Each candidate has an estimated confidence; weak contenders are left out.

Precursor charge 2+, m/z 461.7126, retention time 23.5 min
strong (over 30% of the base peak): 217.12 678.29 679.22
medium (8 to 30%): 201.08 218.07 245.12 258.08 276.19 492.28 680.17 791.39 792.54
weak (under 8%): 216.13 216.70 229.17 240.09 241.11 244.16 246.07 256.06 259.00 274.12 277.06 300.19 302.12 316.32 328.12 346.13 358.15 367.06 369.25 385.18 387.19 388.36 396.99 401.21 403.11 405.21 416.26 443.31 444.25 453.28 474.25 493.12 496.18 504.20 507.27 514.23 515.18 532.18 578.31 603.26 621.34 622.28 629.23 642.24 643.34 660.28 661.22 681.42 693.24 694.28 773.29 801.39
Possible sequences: {"MIGESEEK": 0.99}
Modifications: none
Theoretical neutral mass: 921.4113 Da
Precursor error: -0.8 ppm
Explained intensity: 71%
Bond coverage: 6 of 7
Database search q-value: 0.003
Cleavage: one end was not made by the enzyme
Fragment matches:
276.19 y2
405.21 y3
492.28 y4
621.34 y5
678.29 y6
791.39 y7
245.12 b2
302.12 b3
258.08 y2-H2O
660.28 y6-H2O
773.29 y7-H2O
217.12 a2
274.12 a3
493.12 y4 M+1
622.28 y5 M+1
679.22 y6 M+1
792.54 y7 M+1

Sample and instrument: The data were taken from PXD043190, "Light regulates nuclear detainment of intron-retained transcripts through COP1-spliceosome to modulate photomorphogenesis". The sample was prepared from Arabidopsis thaliana. The sample: genotype: DCS5 overexpression (YFP tag); treatment: immunoprecipitation bait DCS5 (YFP tag). The peptides come from proteins digested with trypsin. Spectra were acquired by HCD fragmentation; the instrument was Orbitrap Fusion. MS2 resolution: low (0.5 m/z tolerance).